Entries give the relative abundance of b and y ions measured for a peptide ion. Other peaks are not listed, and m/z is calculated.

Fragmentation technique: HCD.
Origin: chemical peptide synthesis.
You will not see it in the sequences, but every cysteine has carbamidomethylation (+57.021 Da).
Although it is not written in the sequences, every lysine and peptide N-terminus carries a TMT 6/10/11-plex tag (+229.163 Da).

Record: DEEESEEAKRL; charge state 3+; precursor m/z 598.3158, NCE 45
1148.479:11.0 b8
1077.442:16.0 b7
948.400:31.0 b6
819.357:46.0 b5
753.372:24.0 b9++
732.325:89.0 b4
724.875:20.0 y10++
660.354:13.0 y9++
603.282:100.0 b3
595.833:18.0 y8++
531.311:23.0 y7++
474.240:79.0 b2
423.274:20.0 y5++
358.753:24.0 y4++
345.197:100.0 b1
288.203:26.0 y2

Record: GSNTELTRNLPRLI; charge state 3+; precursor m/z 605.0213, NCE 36
725.467:33.3 y6
718.357:100.0 b5
658.362:66.7 b10++
601.820:33.3 b9++
589.314:33.3 b4
548.353:66.7 y9++
498.340:66.7 y4
401.287:33.3 y3

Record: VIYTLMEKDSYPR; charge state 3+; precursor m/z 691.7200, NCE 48
1468.767:1.0 y10
1367.719:2.0 y9
1254.635:2.0 y8
1123.594:2.0 y7
1079.601:3.0 b7
994.552:2.0 y6
950.558:3.0 b6
819.518:8.0 b5
816.419:1.0 y11++
776.446:4.0 b9++
706.434:25.0 b4
637.294:6.0 y5
605.386:31.0 b3
522.267:100.0 y4
497.780:2.0 y6++
442.323:55.0 b2
435.235:11.0 y3
329.239:97.0 b1
272.172:38.0 y2
175.119:38.0 y1

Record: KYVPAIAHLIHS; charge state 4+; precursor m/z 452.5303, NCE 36
1201.771:1.0 b7
1017.650:2.0 b5
849.560:4.0 b3
750.491:2.0 b2
677.373:4.0 y6
669.919:3.0 b8++
606.336:6.0 y5
601.389:50.0 b7++
565.871:30.0 b6++
522.338:1.0 b10+++
509.328:100.0 b5++
484.643:3.0 b9+++
473.810:7.0 b4++
469.277:5.0 y4
446.948:13.0 b8+++
425.284:84.0 b3++
375.749:20.0 b2++
356.193:6.0 y3
339.190:3.0 y6++
303.672:7.0 y5++
294.218:3.0 b1++
243.109:17.0 y2
106.050:3.0 y1

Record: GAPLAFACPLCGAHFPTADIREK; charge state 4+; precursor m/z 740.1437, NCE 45
1442.795:2.0 y10
1305.736:9.0 y9
1158.668:30.0 y8
1061.615:3.0 y7
1017.539:10.0 b8
960.568:2.0 y6
889.530:3.0 y5
865.946:3.0 y13++
857.508:21.0 b7
786.471:30.0 b6
774.503:40.0 y4
721.901:3.0 y10++
661.419:2.0 y3
653.372:9.0 y9++
639.403:100.0 b5
579.838:14.0 y8++
568.366:51.0 b4
505.318:11.0 y2
455.282:7.0 b3
387.755:48.0 y4++
376.276:17.0 y1
358.229:40.0 b2
331.213:1.0 y3++
287.192:10.0 b1
253.163:4.0 y2++
120.081:62.0 imm F

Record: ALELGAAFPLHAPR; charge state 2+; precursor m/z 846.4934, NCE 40
1420.815:2.0 b12
1391.779:36.0 y13
1349.778:5.0 b11
1278.695:36.0 y12
1212.719:27.0 b10
1149.653:59.0 y11
1099.635:4.0 b9
1036.569:62.0 y10
1002.582:70.0 b8
979.547:15.0 y9
908.510:19.0 y8
855.514:81.0 b7
837.473:23.0 y7
784.477:52.0 b6
713.440:38.0 b5
710.911:6.0 b12++
690.405:35.0 y6
675.393:10.0 b11++
656.418:27.0 b4
593.352:4.0 y5
543.334:100.0 b3
480.268:17.0 y4
419.240:20.0 y7++
414.291:50.0 b2
343.209:19.0 y3
301.207:93.0 b1
272.172:37.0 y2
175.119:15.0 y1

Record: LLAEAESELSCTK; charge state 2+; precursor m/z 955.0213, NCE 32
1566.788:31.0 y12
1533.767:5.0 b12
1453.704:35.0 y11
1432.719:4.0 b11
1382.667:25.0 y10
1272.688:10.0 b10
1253.625:38.0 y9
1185.656:21.0 b9
1182.587:24.0 y8
1072.572:30.0 b8
1053.545:45.0 y7
966.513:16.0 y6
943.530:15.0 b7
856.498:45.0 b6
837.470:37.0 y5
783.898:1.0 y12++
727.455:35.0 b5
724.386:53.0 y4
656.418:73.0 b4
637.354:31.0 y3
527.375:57.0 b3
477.323:29.0 y2
456.338:81.0 b2
376.276:42.0 y1
343.254:100.0 b1

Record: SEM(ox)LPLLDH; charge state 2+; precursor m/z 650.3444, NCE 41
1144.612:2.0 b8
916.501:7.0 b6
803.417:5.0 b5
706.364:44.0 b4
593.280:57.0 b3
497.272:1.0 y4
446.245:56.0 b2
384.188:8.0 y3
317.202:12.0 b1
271.104:45.0 y2
156.077:100.0 y1